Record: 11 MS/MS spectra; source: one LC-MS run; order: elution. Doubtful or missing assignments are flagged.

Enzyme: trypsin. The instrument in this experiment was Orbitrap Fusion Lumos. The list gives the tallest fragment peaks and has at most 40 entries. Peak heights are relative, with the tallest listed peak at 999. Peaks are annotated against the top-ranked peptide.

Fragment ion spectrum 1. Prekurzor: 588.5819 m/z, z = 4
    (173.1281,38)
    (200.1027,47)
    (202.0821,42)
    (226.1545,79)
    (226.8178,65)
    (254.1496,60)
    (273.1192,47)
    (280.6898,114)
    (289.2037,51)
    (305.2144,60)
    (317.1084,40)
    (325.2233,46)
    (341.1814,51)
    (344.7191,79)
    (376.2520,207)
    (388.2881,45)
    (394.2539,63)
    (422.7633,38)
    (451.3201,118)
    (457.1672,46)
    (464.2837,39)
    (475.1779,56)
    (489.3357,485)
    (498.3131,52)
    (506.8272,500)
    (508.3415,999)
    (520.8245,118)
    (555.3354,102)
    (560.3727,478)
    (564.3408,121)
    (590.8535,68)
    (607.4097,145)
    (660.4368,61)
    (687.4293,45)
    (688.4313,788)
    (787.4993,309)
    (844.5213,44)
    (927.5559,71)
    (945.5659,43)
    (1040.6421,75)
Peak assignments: internal-AQ 200.1027, internal-NS 202.0821, internal-GT[-18.0106]I 254.1496, internal-SAN 273.1192, intact tag 305.2144, internal-NSD 317.1084, internal-GT[-18.0106]IS 341.1814, b1 376.2520, y1 451.3201, b2 489.3357, y2 508.3415, b3 560.3727, y3 607.4097, a4 660.4368, b4 688.4313, b5 787.4993, b6 844.5213, b7 927.5559, b8 1040.6421
Proposed peptide: [+304.2071]-AIAQVGT[-18.0106]ISANSDETVGK[+304.2071]
Confidence in the match: low
Alternative assignments: [+304.2071]-AIAQVGTIS[-18.0106]ANSDETVGK[+304.2071] (very low)
Localization is not certain.

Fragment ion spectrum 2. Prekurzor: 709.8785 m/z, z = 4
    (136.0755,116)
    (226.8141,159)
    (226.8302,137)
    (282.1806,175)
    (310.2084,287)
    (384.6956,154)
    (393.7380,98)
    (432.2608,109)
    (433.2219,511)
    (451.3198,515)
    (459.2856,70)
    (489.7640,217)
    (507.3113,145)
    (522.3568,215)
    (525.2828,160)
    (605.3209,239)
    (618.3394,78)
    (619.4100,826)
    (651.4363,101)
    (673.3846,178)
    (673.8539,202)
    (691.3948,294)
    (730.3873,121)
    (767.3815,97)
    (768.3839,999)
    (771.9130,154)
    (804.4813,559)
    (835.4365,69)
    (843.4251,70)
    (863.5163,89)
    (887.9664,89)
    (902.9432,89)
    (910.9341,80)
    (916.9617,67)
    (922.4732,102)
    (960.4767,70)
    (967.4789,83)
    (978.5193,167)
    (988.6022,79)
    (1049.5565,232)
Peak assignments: Y immonium 136.0755, y3^2 310.2084, y1 451.3198, b2 507.3113, y2 522.3568, y3 619.4100, b4-18 673.3846, b4 691.3948, b5 804.4813, y13^2 843.4251, y15^2 960.4767, b7 988.6022
Proposed peptide: [+304.2071]-TTPSIIAYTQDGETLVGQPAK[+304.2071] with a calcium ion in place of two protons (+37.947 Da) (unlocalised)
Confidence in the match: low
Alternative assignments: n/a

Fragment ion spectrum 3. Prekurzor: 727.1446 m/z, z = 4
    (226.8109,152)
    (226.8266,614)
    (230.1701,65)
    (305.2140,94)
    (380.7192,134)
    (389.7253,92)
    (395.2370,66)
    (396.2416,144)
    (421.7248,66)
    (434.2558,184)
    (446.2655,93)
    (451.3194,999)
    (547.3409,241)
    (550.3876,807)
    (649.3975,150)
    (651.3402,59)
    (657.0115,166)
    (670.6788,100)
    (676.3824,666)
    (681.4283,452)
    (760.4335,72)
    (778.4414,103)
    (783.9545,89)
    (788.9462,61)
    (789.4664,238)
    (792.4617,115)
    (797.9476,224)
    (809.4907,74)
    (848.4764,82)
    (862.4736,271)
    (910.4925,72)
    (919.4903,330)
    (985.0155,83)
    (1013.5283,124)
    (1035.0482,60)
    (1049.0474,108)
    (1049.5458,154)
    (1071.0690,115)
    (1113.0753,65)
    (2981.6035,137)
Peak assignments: intact tag 305.2140, b1 434.2558, y1 451.3194, b2 547.3409, y2 550.3876, b3 676.3824, y3 681.4283, b8-18^2 788.9462, b4 789.4664, y4-17 792.4617, b8^2 797.9476, y4 809.4907, b9^2 862.4736, b10-18^2 910.4925, b10^2 919.4903, b11^2 985.0155, b12^2 1013.5283, b13^2 1049.0474, b13^2 isotope 1049.5458, b14^2 1113.0753
Proposed peptide: [+304.2071]-EIELED[-18.0106]K[+304.2071]FENMGAQMVK[+304.2071]
Confidence in the match: low
Alternative assignments: [+304.2071]-EIELE[-18.0106]DK[+304.2071]FENMGAQMVK[+304.2071] (very low)
Localization is not certain.

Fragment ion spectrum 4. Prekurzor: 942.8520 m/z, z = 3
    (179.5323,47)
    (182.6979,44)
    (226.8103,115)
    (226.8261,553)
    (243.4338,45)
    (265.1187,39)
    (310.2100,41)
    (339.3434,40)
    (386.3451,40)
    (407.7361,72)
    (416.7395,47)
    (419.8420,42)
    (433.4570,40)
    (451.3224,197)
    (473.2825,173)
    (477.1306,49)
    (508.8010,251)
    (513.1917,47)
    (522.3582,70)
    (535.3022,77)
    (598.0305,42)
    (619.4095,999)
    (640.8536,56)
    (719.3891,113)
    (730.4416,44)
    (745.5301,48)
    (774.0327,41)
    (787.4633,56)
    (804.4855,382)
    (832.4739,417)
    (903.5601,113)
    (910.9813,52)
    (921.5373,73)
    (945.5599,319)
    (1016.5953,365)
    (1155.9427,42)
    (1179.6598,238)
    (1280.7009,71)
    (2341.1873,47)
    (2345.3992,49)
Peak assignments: internal-YT 265.1187, y3^2 310.2100, y1 451.3224, y2 522.3582, b2 535.3022, y3 619.4095, b4 719.3891, y4-17 730.4416, y5-17 787.4633, y5 804.4855, b5 832.4739, y6 903.5601, b6 945.5599, b7 1016.5953, b8 1179.6598, b9 1280.7009
Proposed peptide: [+304.2071]-T[+27.9949]TPSIIAYTQDGETLVGQPAK[+304.2071]
Confidence in the match: low
Alternative assignments: [+304.2071]-TT[+27.9949]PSIIAYTQDGETLVGQPAK[+304.2071] (low)
Localization is not certain.

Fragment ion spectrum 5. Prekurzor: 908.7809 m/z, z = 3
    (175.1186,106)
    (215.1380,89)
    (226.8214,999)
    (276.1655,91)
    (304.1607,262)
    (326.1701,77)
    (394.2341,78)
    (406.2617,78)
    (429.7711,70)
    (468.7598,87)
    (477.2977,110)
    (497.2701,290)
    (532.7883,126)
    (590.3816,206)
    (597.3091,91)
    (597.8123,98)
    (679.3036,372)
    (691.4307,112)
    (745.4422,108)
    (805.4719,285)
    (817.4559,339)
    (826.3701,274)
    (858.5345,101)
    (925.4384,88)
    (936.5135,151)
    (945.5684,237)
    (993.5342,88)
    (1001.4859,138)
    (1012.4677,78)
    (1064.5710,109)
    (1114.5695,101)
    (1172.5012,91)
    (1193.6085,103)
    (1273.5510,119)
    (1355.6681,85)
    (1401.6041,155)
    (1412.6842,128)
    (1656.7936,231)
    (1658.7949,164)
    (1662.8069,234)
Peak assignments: y1 175.1186, y2 304.1607, b2 477.2977, b3 590.3816, y5 679.3036, b4 691.4307, b5 805.4719, y6 826.3701, y7 925.4384, y8 1012.4677, y9 1172.5012, y10 1273.5510, y12 1401.6041
Proposed peptide: [+304.2071]-ATITNM[+15.9949]GAELGATC[+57.0215]SVFPYDER isolated at M+1
Confidence in the match: fairly high
Alternative assignments: n/a

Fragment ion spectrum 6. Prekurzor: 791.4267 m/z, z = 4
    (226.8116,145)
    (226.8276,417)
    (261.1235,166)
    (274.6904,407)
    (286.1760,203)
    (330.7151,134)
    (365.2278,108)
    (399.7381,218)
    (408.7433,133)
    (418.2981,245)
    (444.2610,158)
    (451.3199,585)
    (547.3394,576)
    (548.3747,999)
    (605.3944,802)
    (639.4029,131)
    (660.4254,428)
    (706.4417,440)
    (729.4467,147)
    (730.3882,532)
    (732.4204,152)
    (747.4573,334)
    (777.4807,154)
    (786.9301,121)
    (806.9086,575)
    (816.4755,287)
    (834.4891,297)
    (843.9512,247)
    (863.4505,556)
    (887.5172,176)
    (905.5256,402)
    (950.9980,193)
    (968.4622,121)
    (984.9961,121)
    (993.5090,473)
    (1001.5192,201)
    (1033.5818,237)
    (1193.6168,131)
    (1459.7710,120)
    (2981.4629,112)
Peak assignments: internal-PY 261.1235, y2^2 274.6904, internal-ITA 286.1760, b1 418.2981, y1 451.3199, b2 547.3394, y2 548.3747, y3 605.3944, b3 660.4254, y4 706.4417, b4-18 729.4467, y11^2 730.3882, b4 747.4573, y5 777.4807, y12^2 786.9301, b5-18 816.4755, b5 834.4891, y13^2 843.9512, b6-18 887.5172, b6 905.5256, y15^2 950.9980, y16^2 1001.5192, b7 1033.5818, y11 1459.7710
Proposed peptide: [+304.2071]-IELSSAQQTDVNLPYITADATGPK[+304.2071] + a sodium ion in place of a proton (+21.982 Da) (site open)
Confidence in the match: fairly high
Alternative assignments: n/a

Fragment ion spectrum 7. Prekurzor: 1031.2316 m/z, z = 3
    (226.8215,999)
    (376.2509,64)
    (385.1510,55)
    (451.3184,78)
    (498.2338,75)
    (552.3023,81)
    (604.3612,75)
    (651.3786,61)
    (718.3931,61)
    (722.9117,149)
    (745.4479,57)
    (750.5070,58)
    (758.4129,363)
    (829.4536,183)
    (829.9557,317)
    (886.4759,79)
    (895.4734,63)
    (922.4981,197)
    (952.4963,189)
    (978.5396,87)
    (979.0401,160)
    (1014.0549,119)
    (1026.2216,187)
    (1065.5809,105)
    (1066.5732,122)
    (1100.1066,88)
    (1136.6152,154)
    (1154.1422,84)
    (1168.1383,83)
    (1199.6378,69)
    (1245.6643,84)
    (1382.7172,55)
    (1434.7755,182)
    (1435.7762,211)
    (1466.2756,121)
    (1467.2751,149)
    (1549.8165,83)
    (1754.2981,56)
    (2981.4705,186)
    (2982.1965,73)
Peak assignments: b7^2 552.3023, b3 604.3612, y8 758.4129, b12^2 829.4536, b12^2 isotope 829.9557, b14^2 886.4759, y9 895.4734, y10 952.4963, b16^2 978.5396, b16^2 isotope 979.0401, b17^2 1014.0549, y11 1065.5809, y12 1136.6152, y16 1434.7755, y16 isotope 1435.7762, y17 1549.8165
Proposed peptide: [+304.2071]-IGEIRDDILNVN[+0.9840]GGAIALGHPVGATGTR
Confidence in the match: fairly high
Alternative assignments: n/a

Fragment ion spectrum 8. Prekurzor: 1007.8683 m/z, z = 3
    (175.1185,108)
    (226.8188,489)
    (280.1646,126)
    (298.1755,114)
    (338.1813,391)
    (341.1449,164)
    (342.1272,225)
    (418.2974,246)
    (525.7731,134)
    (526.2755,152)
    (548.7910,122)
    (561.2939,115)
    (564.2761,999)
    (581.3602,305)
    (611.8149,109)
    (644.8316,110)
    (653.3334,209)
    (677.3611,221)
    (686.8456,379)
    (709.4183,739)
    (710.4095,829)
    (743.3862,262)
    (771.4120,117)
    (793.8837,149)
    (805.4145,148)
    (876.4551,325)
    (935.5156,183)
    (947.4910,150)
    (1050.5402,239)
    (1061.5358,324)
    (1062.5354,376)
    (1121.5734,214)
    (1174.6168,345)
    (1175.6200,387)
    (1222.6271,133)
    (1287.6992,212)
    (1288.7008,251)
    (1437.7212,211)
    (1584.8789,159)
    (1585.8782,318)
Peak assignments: y1 175.1185, internal-PSL-18 280.1646, internal-PSL 298.1755, y2 338.1813, internal-PQ[+0.9840]D 342.1272, b1 418.2974, y4 564.2761, b2 581.3602, y5 677.3611, b3 709.4183, y6 805.4145, y7 876.4551, b5 935.5156, y8 947.4910, b6 1050.5402, y9 1061.5358, y9 isotope 1062.5354, b7 1121.5734, y10 1174.6168, y10 isotope 1175.6200, b8 1222.6271, y11 1287.6992, y11 isotope 1288.7008, b10 1437.7212, y14 1584.8789
Proposed peptide: [+304.2071]-LYQPQ[+0.9840]DATTNPSLILNAAQIPEYR
Confidence in the match: medium
Alternative assignments: [+304.2071]-LYQ[+0.9840]PQDATTNPSLILNAAQIPEYR (very low)
Localization is not certain.

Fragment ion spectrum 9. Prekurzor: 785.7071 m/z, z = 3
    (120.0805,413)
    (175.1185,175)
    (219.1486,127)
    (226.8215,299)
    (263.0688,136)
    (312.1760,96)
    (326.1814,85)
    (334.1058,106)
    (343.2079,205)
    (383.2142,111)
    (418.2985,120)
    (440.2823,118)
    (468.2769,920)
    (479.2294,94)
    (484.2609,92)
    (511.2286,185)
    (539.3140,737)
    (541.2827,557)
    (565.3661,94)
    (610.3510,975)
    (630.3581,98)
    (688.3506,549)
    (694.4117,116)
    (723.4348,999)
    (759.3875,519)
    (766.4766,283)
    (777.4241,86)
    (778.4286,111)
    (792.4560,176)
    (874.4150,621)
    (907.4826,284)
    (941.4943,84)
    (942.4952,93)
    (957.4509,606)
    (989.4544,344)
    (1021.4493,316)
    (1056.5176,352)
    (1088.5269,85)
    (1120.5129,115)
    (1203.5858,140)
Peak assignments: F immonium 120.0805, y1 175.1185, internal-M[+15.9949]D 263.0688, y2 312.1760, internal-M[+15.9949]DA 334.1058, y3 383.2142, a1 440.2823, b1 468.2769, y9-64^2 479.2294, y4 484.2609, y9^2 511.2286, b2 539.3140, y5 541.2827, b3 610.3510, y6 688.3506, b4 723.4348, y7 759.3875, y9-64 957.4509, b6 989.4544, y9 1021.4493, y10-64 1056.5176, b7 1088.5269, y10 1120.5129, y11-64 1203.5858
Proposed peptide: [+304.2071]-YAALC[+47.9847]DVFVM[+15.9949]DAFGTAHR
Confidence in the match: fairly high
Alternative assignments: n/a

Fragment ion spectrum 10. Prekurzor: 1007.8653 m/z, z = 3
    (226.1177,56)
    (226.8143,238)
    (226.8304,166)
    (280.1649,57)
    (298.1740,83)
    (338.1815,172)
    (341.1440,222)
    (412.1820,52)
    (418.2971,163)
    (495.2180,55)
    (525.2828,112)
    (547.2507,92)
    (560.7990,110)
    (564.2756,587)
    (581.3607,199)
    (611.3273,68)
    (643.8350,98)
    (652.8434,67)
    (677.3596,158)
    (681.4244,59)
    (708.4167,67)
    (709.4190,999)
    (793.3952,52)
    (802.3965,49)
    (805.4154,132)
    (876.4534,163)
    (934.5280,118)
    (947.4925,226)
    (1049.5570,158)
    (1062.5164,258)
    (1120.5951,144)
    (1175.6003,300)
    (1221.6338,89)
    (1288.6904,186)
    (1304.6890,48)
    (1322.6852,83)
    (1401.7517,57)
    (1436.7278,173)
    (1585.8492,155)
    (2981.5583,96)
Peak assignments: internal-QP 226.1177, internal-PSL-18 280.1649, internal-PSL 298.1740, y2 338.1815, internal-PQD 341.1440, internal-PQDA 412.1820, b1 418.2971, y4-17 547.2507, y4 564.2756, b2 581.3607, y5 677.3596, a3 681.4244, b3 709.4190, y6 805.4154, y7 876.4534, b5 934.5280, y8 947.4925, b6 1049.5570, y9 1062.5164, b7 1120.5951, y10 1175.6003, b8 1221.6338, y11 1288.6904, b9-18 1304.6890, b9 1322.6852, b10 1436.7278, y14 1585.8492
Proposed peptide: [+304.2071]-LYQPQDATTNPSLILN[+0.9840]AAQIPEYR
Confidence in the match: high
Alternative assignments: n/a

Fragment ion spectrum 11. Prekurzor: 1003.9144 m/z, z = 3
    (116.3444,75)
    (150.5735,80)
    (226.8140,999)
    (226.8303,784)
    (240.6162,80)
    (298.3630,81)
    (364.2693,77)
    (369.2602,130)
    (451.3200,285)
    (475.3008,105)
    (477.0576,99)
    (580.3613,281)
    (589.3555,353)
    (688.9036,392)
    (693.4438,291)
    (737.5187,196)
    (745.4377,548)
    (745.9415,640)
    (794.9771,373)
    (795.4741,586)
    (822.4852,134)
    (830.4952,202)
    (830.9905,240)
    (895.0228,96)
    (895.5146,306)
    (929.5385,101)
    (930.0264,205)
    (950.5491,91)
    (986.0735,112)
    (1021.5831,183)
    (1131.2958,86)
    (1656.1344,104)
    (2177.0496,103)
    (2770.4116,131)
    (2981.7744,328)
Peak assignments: b1^2 369.2602, y1 451.3200, b3^2 475.3008, y2 580.3613, b5^2 589.3555, b7^2 688.9036, y3 693.4438, b1 737.5187, b8^2 745.4377, b8^2 isotope 745.9415, b9^2 794.9771, b9^2 isotope 795.4741, y4 822.4852, b10^2 830.4952, b10^2 isotope 830.9905, b11^2 895.0228, b12-18^2 929.5385, b12-17^2 930.0264, y5 950.5491, b13-18^2 986.0735, y6 1021.5831
Proposed peptide: [+304.2071]-K[+304.2071]PDLDAQLVAESIAQQ[+0.9840]LEK[+304.2071]
Confidence in the match: fairly high
Alternative assignments: n/a